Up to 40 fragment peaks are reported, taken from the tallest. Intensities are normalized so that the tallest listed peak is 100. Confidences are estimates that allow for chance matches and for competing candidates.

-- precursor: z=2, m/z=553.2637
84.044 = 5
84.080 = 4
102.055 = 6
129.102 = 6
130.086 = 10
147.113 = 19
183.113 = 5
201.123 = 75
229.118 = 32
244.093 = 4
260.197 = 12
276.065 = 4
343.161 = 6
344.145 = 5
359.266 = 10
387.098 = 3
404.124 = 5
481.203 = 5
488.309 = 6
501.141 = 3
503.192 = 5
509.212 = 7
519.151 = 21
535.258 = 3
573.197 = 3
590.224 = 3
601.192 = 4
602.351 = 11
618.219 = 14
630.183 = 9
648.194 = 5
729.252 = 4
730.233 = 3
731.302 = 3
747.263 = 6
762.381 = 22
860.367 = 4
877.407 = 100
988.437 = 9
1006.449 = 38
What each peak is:
84.04 immonium E-H2O
84.08 immonium K-NH3
102.06 immonium E
129.10 y(1)-H2O
130.09 y(1)-NH3
147.11 y(1)
201.12 a(2)
229.12 b(2)
244.09 internal-NE
260.20 y(2)
276.07 internal-DC[+57.0215]
343.16 internal-NEV
344.15 b(3)
359.27 y(3)
404.12 internal-C[+57.0215]NE
488.31 y(4)
503.19 internal-C[+57.0215]NEV
519.15 internal-EDC[+57.0215]N
590.22 a(5)
601.19 b(5)-NH3
602.35 y(5)
618.22 b(5)
729.25 b(6)-H2O
730.23 b(6)-NH3
747.26 b(6)
762.38 y(6)
877.41 y(7)
988.44 y(8)-H2O
1006.45 y(8)
Rank 1: VEDC[+57.0215]NEVIK
P(correct): 0.99
Elemental formula: C45H76N12O18S; Theoretical neutral mass: 1104.5121 Da; Error: +0.7 ppm; Matched intensity: 90%; Bond coverage: 8 of 8; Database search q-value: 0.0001; Neutral mass: 1104.513 Da

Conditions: Material from Lathyrus oleraceus was analysed. Sample conditions: material: chloroplast membrane fraction; extract: sucrose gradient membrane fraction, in-gel tryptic digest. The digestion used trypsin. Instrument: Orbitrap Eclipse.